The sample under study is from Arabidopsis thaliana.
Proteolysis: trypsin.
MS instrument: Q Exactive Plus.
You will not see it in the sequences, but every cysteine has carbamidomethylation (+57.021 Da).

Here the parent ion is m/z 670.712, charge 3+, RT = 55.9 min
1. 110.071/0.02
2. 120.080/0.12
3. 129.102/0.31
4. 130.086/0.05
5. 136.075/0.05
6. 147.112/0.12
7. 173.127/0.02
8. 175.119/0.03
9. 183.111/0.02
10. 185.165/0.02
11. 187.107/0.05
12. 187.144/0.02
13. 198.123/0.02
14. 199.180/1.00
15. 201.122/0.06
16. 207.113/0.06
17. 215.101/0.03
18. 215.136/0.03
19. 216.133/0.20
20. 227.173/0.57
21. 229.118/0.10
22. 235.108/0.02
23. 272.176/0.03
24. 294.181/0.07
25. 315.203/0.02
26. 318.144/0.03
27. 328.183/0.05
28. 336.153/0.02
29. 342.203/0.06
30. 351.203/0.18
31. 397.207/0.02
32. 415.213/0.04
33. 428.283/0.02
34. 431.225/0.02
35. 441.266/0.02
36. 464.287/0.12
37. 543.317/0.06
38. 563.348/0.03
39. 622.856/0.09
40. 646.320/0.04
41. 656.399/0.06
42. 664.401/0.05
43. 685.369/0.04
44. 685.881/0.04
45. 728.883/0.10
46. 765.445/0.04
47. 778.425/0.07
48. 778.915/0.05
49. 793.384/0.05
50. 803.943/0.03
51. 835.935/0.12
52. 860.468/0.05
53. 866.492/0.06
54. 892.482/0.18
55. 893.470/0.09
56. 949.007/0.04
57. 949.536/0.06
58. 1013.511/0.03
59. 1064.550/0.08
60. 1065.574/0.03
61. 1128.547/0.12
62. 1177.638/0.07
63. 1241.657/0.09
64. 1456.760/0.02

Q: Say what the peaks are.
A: Imm-F = 120.080, y1-H2O = 129.102, y1-NH3 = 130.086, y1 = 147.112, int TV-CO = 173.127, int TV-H2O = 183.111, int VS = 187.107, int SK-H2O = 198.123, a2 = 199.180, int TV = 201.122, int DV = 215.101, int SK = 216.133, b2 = 227.173, int ID = 229.118, y2 = 294.181, int VSK = 315.203, int IDV = 328.183, int LID = 342.203, y3 = 351.203, int IDVS = 415.213, int VSKI = 428.283, int LIDV = 441.266, y4 = 464.287, y5 = 563.348, y6 = 664.401, y12^2+ = 685.369, y13^2+ = 728.883, y7 = 765.445, y14^2+ = 778.425, y15^2+ = 835.935, y8 = 866.492, y16^2+ = 892.482, y17^2+ = 949.007, y9-CH4SO = 949.536, y9 = 1013.511, y10-CH4SO = 1064.550, y10 = 1128.547, y11-CH4SO = 1177.638, y11 = 1241.657, y13 = 1456.760

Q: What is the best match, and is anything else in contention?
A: ILIDVSKIDM[Oxidation]TTTVLGFK, firm, 99%

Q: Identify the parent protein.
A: Glycolate oxidase 1 (GLO1, Q9LRR9), residues 51 to 68 (other genes whose proteins hold it: 4).

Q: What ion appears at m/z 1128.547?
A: The peak at m/z 1128.547 is y10: the last 10 residues (DMTTTVLGFK), charge 1+.

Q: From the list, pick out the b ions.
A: b2.

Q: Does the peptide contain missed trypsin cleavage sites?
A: Missed cleavages: 1; C-terminal to K7.